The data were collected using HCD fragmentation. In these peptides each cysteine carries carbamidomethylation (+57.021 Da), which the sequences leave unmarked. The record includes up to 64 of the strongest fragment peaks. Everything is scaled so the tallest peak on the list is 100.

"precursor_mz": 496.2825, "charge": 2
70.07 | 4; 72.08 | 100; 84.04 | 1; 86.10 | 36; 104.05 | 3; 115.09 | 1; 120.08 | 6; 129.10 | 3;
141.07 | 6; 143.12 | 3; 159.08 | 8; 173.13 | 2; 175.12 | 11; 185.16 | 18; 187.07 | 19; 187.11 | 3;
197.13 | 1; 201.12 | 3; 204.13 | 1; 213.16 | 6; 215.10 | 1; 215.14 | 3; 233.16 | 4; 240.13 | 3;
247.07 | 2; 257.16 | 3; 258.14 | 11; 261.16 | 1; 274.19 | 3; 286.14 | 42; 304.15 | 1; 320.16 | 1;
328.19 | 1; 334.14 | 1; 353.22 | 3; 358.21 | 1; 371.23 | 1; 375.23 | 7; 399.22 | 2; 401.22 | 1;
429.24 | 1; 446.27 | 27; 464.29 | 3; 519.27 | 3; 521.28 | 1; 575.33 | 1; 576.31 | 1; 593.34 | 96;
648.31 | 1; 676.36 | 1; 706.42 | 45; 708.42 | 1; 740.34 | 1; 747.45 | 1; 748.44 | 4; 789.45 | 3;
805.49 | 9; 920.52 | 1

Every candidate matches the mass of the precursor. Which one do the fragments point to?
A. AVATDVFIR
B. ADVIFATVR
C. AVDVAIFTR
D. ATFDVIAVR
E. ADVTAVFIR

B. Looking at matched b and y ions, we get 2 for A, 11 for B, 4 for C, 4 for D and 6 for E.

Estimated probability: 99%
Peak identities:
| m/z | ion |
|---|---|
| 175.12 | y1 |
| 274.19 | y2 |
| 375.23 | y3 |
| 446.27 | y4 |
| 593.34 | y5 |
| 706.42 | y6 |
| 805.49 | y7 |
| 920.52 | y8 |
| 187.07 | b2 |
| 286.14 | b3 |
| 399.22 | b4 |
| 257.16 | y2-NH3 |
| 358.21 | y3-NH3 |
| 429.24 | y4-NH3 |
| 575.33 | y5-H2O |
| 576.31 | y5-NH3 |
| 159.08 | a2 |
| 258.14 | a3 |
| 371.23 | a4 |
| 173.13 | TV-CO internal |
| 185.16 | VI-CO internal |
| 187.11 | DV-CO internal |
| 201.12 | TV internal |
| 213.16 | VI internal |
| 215.10 | DV internal |
| 233.16 | IF-CO internal |
| 261.16 | IF internal |
| 320.16 | FAT internal |
| 328.19 | DVI internal |
| 72.08 | V immonium |
| 86.10 | L/I immonium |
| 120.08 | F immonium |